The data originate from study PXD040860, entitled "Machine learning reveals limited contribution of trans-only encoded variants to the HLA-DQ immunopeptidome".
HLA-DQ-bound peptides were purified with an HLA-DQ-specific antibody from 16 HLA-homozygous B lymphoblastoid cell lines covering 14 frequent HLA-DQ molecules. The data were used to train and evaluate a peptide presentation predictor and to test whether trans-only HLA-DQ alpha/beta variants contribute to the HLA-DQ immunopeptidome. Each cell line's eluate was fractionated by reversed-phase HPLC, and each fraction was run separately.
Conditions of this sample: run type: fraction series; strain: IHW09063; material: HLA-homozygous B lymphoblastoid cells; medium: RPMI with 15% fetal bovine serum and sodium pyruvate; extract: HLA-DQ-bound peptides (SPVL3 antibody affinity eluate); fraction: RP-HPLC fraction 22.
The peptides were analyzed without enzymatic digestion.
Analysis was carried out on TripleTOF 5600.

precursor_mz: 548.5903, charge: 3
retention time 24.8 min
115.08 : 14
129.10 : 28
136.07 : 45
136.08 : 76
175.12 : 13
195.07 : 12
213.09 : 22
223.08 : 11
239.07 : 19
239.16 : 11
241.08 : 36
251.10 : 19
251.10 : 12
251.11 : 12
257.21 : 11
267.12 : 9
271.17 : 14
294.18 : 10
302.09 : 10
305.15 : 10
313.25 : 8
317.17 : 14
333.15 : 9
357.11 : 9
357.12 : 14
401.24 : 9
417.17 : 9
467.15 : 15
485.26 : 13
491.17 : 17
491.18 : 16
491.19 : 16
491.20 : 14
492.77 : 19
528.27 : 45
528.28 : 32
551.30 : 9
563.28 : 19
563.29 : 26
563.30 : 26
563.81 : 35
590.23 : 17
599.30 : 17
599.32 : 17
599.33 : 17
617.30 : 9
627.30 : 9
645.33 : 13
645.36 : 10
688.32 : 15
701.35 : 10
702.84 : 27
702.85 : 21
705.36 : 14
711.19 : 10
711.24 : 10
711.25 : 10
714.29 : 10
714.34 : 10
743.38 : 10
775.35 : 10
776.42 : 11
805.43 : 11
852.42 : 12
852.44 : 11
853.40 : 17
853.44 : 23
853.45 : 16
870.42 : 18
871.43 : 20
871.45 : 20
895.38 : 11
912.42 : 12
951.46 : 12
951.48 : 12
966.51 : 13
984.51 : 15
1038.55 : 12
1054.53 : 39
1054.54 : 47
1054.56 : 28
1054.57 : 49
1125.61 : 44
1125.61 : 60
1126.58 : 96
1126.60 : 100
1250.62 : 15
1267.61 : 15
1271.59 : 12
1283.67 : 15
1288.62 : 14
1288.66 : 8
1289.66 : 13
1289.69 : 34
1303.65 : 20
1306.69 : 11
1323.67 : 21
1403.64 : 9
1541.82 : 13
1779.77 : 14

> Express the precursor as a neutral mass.
It comes to 1642.749 Da, via (m/z − 1.00728) × 3.

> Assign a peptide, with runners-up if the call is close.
{"(-17.03)-QEDYAAIRDNYFR": "99%"}

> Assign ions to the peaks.
ion	m/z
Y immonium	136.08
y1	175.12
a2	213.09
b2-18	223.08
b2	241.08
y2-17	305.15
y3	485.26
y9^2	563.29
b5	590.23
y4	599.30
y5	714.34
y6-18	852.42
y6-17	853.40
y6	870.42
y6 M+1	871.43
b8-18	912.42
y7-17	966.51
y8	1054.54
y9	1125.61
y10-17	1271.59
y10	1288.66
y10 M+1	1289.66
y11	1403.64

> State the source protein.
Ras-related protein Ral-A (RALA, P11233), residues 72 to 84; the same sequence is also encoded elsewhere (other genes: 1).

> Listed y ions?
y1, y3, y4, y5, y6, y8, y9, y10 and y11.

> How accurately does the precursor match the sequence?
m/z (calc) = 548.5865; error = +7.0 ppm.